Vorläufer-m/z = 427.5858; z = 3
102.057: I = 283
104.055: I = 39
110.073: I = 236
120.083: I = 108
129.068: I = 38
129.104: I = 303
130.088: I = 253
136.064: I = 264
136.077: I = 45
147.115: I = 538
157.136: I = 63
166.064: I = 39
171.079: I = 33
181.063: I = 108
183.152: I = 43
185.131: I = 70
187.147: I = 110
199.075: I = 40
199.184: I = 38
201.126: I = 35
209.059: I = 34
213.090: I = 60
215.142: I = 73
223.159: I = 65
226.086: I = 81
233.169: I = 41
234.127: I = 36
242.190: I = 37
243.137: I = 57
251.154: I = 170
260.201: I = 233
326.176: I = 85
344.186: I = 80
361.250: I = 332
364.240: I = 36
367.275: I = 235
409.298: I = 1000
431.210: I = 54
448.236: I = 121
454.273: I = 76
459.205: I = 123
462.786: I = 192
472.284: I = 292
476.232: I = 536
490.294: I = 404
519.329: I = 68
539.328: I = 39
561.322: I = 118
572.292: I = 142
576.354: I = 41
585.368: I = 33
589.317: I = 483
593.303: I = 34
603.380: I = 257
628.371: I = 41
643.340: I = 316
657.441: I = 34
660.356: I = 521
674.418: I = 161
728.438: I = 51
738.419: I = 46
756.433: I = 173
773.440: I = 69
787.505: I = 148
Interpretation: ENLHLALETLK
Confidence: secure
Competing matches: nothing close
Mods: none; Error: +17.1 ppm; Intensity explained: 64%; Bonds covered: 10 of 10; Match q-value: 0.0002; Protein: Homoserine dehydrogenase (hom, A0A1D2KIY0); Protein positions: 401-411; Protein's organism: Brochothrix thermosphacta; Neutral mass: 1279.736 Da
What each peak is: 147.115 [y1], 260.201 [y2], 361.250 [y3], 490.294 [y4], 603.380 [y5], 674.418 [y6], 787.505 [y7], 462.786 [y8^2], 519.329 [y9^2], 576.354 [y10^2], 129.104 [y1-18], 130.088 [y1-17], 242.190 [y2-18], 472.284 [y4-18], 585.368 [y5-18], 454.273 [y8-17^2], 226.086 [b2-18], 476.232 [b4-18], 589.317 [b5-18], 660.356 [b6-18], 773.440 [b7-18], 102.057 [a1], 157.136 [int. LA-28], 185.131 [int. LA], 187.147 [int. TL-28], 215.142 [int. TL], 223.159 [int. LH-28], 243.137 [int. LE], 251.154 [int. LH], 326.176 [int. LET-18], 344.186 [int. LET], 364.240 [int. LHL], 110.073 [immonium H]

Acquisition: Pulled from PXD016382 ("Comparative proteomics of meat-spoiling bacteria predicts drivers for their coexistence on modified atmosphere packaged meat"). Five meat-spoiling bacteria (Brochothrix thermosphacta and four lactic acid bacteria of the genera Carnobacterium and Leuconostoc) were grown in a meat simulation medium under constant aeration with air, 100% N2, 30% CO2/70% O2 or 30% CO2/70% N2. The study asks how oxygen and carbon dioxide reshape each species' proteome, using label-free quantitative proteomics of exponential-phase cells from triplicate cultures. Sample details: material: bacterial cells; medium: meat simulation medium; time: exponential growth phase. Protein digestion was performed with trypsin. Recorded with HCD fragmentation (instrument: Q Exactive HF-X).